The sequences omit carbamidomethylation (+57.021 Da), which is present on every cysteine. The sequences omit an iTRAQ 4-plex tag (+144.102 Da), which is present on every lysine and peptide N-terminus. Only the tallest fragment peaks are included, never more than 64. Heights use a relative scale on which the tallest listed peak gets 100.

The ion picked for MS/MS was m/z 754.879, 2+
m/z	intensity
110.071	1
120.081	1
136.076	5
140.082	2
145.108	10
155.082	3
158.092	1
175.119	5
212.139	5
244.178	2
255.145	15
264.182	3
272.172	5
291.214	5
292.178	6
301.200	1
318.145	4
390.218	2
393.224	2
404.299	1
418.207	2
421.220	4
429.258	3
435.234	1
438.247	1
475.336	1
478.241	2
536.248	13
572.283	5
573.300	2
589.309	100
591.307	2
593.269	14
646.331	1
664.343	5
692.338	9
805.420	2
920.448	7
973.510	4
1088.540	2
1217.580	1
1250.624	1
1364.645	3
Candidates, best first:
1. FEDGVLDPGYPR - high
Bonds covered: 10 of 11; Species: Mus musculus; Neutral mass: 1507.743 Da
Fragment matches: y1 at 175.119, y2 at 272.172, y3 at 435.234, y5 at 589.309, y9 at 973.510, y10 at 1088.540, y11 at 1217.580, b1 at 292.178, b2 at 421.220, b3 at 536.248, b4 at 593.269, b5 at 692.338, b6 at 805.420, b7 at 920.448, y1-NH3 at 158.092, y2-NH3 at 255.145, y3-NH3 at 418.207, y5-NH3 at 572.283, a1 at 264.182, a2 at 393.224, a5 at 664.343, int(PG) at 155.082, int(PGY) at 318.145, immonium F at 120.081, immonium Y at 136.076, whole tag at 145.108

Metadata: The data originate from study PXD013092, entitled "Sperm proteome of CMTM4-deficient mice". The material is from Mus musculus. Sample conditions: material: sperm; itraq mix: Cmtm4 knockout and wild type. Digest: trypsin. Data were collected on Q Exactive.